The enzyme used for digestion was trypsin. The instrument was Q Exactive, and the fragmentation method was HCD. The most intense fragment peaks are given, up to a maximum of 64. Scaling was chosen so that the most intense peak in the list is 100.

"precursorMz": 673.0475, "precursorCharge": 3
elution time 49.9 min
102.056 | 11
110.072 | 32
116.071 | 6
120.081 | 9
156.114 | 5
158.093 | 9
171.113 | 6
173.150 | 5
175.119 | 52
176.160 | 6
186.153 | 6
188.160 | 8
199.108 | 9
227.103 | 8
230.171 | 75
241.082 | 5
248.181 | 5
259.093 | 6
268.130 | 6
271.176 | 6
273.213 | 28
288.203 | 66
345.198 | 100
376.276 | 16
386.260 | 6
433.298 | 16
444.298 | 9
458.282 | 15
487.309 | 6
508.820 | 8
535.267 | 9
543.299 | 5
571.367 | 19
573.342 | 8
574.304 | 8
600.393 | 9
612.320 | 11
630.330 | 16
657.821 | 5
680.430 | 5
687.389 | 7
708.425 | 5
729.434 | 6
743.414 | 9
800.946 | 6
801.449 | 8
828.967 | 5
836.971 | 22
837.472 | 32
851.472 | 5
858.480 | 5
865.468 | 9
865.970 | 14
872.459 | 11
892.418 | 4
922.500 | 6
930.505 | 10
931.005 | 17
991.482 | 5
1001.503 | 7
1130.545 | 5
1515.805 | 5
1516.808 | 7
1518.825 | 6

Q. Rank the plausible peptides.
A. {"(tmt)-DPTSLEEEIK(tmt)EIR": "very high, 99%"}

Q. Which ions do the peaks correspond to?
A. 345.198 -> b1; 230.171 -> tag ion; 288.203 -> y2; 175.119 -> y1; 837.472 -> y12 2+ 13C; 836.971 -> y12 2+; 630.330 -> b4; 865.970 -> b11 2+ 13C; 872.459 -> b6; 612.320 -> b4-H2O; 102.056 -> E immonium; 158.093 -> y1-NH3; 743.414 -> b5; 600.393 -> int(EIK(tmt)); 444.298 -> y5 2+; 199.108 -> int(PT); 865.468 -> b11 2+; 573.342 -> y7 2+; 801.449 -> b10 2+ 13C; 508.820 -> y6 2+; 1001.503 -> b7; 487.309 -> int(K(tmt)E); 729.434 -> int(EEIK(tmt)); 271.176 -> y2-NH3; 800.946 -> b10 2+; 259.093 -> int(EE); 171.113 -> int(PT-CO); 1130.545 -> b8; 543.299 -> b3; 241.082 -> int(EE-H2O)